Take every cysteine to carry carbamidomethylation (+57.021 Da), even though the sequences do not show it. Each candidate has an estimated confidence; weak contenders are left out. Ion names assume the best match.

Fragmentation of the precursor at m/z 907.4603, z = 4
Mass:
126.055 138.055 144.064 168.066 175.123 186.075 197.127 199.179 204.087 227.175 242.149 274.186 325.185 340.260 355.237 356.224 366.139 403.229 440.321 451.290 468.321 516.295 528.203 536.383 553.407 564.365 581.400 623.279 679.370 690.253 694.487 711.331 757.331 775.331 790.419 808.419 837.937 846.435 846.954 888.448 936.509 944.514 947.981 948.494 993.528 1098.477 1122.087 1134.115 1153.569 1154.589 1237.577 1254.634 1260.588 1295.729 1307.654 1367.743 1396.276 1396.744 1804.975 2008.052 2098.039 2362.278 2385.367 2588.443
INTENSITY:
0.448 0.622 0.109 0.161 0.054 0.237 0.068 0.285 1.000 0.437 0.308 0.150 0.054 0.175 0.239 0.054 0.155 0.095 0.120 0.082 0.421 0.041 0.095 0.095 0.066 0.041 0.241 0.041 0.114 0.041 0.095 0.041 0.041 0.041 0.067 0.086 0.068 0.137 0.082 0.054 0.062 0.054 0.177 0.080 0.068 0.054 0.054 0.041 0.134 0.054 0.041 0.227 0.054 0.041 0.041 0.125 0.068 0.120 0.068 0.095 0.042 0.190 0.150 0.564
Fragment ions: 138.055 -> HexNAc fragment, 144.064 -> HexNAc fragment, 168.066 -> HexNAc-2H2O, 186.075 -> HexNAc-H2O, 199.179 -> a2, 204.087 -> HexNAc, 227.175 -> b2, 242.149 -> internal LQ, 274.186 -> y2, 325.185 -> internal PLN, 340.260 -> b3, 366.139 -> HexHexNAc, 403.229 -> y3, 440.321 -> a4, 451.290 -> b4-NH3, 468.321 -> b4, 553.407 -> a5, 564.365 -> b5-NH3, 581.400 -> b5, 679.370 -> y5, 694.487 -> b6, 790.419 -> y6-H2O, 808.419 -> y6, 837.937 -> y14-NH3^2+, 846.435 -> y14^2+, 936.509 -> y7, 993.528 -> y8, 1153.569 -> y9, 1237.577 -> y10-NH3, 1254.634 -> y10, 1367.743 -> Y1+Fuc^2+, 1396.276 -> Y2^2+, 1804.975 -> y15, 2385.367 -> Y0, 2588.443 -> Y1
Peptide call: IILQILPLN[+1241.4545]LTCGKEYLEVR
Estimated probability: 0.90
Also possible: none found
Mods: an N-glycan of composition HexNAc3Hex3Fuc1 on N9; Chemical formula: C157H264N30O64S; Intensity explained: 73%; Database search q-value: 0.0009; Observed mass: 3625.812 Da; Order not fixed by the main ion series: P7-L10, Y16-L17, V19-R20

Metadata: The sample analysed here came from Sus scrofa domesticus. Recorded for this sample: material: spermatozoa. Cleavage enzyme: trypsin. Which instrument? TripleTOF 5600.